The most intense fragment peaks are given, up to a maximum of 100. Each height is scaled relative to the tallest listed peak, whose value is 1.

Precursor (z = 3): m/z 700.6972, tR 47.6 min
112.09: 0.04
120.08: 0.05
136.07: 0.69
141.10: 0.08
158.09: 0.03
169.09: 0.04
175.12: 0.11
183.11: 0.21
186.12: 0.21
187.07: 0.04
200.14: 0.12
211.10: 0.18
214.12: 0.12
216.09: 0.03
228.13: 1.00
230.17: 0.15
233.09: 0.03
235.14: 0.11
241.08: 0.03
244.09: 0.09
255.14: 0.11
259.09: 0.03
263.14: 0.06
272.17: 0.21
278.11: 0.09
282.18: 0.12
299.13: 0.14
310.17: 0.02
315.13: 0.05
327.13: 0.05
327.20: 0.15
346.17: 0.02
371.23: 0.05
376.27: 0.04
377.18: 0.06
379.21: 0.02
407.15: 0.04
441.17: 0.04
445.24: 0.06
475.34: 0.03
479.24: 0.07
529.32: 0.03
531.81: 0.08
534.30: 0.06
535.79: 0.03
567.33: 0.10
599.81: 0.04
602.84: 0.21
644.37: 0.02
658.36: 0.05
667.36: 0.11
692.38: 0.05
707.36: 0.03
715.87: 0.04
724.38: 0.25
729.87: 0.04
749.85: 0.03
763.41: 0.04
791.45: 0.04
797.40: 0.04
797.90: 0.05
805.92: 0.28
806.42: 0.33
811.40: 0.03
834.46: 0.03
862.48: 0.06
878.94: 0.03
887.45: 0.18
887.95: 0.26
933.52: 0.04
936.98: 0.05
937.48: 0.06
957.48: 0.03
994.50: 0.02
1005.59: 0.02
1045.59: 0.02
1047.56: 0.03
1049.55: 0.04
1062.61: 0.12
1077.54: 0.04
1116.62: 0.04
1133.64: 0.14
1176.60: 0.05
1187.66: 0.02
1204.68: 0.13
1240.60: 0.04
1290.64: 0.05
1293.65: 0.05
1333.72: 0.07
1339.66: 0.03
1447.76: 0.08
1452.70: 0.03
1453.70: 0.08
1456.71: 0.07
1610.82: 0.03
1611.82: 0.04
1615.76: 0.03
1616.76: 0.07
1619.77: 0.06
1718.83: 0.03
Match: INVYYNEAAGNK(tmt)YVPR
ID confidence: confident
Modified residues: a TMT 6/10/11-plex tag on K12; Elemental formula: C93[13C]4H147N24[15N]O27; Matched intensity: 77%; Bonds covered: 13 of 15; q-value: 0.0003; From protein: Tubulin beta-2A chain (Tubb2a, Q7TMM9); Observed mass: 2099.070 Da; Stretches of unproven order: I1-N2, N11-K12
Fragment ions:
- 175.12: y1
- 272.17: y2
- 371.23: y3
- 186.12: y3^2+
- 534.30: y4
- 1005.59: y6
- 1062.61: y7
- 531.81: y7^2+
- 1133.64: y8
- 567.33: y8^2+
- 1204.68: y9
- 602.84: y9^2+
- 1333.72: y10
- 667.36: y10^2+
- 1447.76: y11
- 724.38: y11^2+
- 1610.82: y12
- 805.92: y12^2+
- 887.45: y13^2+
- 936.98: y14^2+
- 228.13: b2
- 327.20: b3
- 158.09: y1-NH3
- 255.14: y2-NH3
- 1045.59: y7-NH3
- 1116.62: y8-NH3
- 1187.66: y9-NH3
- 658.36: y10-H2O^2+
- 715.87: y11-NH3^2+
- 797.40: y12-NH3^2+
- 878.94: y13-NH3^2+
- 211.10: b2-NH3
- 310.17: b3-NH3
- 200.14: a2
- 214.12: internal-NV
- 216.09: internal-NE-CO
- 235.14: internal-VY-CO
- 244.09: internal-NE
- 263.14: internal-VY
- 278.11: internal-YN
- 299.13: internal-YY-CO
- 315.13: internal-NEA
- 327.13: internal-YY
- 377.18: internal-NVY
- 407.15: internal-YNE
- 441.17: internal-YYN
- 529.32: internal-GNK(tmt)
- 692.38: internal-GNK(tmt)Y
- 112.09: imm(R-NH3)
- 136.07: imm(Y)
- 230.17: tag ion
- 797.90: y12-NH3^2+ isotope
- 806.42: y12^2+ isotope
- 887.95: y13^2+ isotope
- 937.48: y14^2+ isotope
- 1611.82: y12 isotope

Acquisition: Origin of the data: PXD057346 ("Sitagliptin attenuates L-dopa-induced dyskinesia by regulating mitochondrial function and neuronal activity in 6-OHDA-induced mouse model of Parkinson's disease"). The specimen is from Mus musculus. Conditions of this sample: run type: fraction series; material: striatum; mixed conditions: vehicle + L-dopa and sitagliptin + L-dopa; fraction: fraction 01. The proteins underwent trypsin digestion. Setup: Orbitrap Exploris 240, HCD.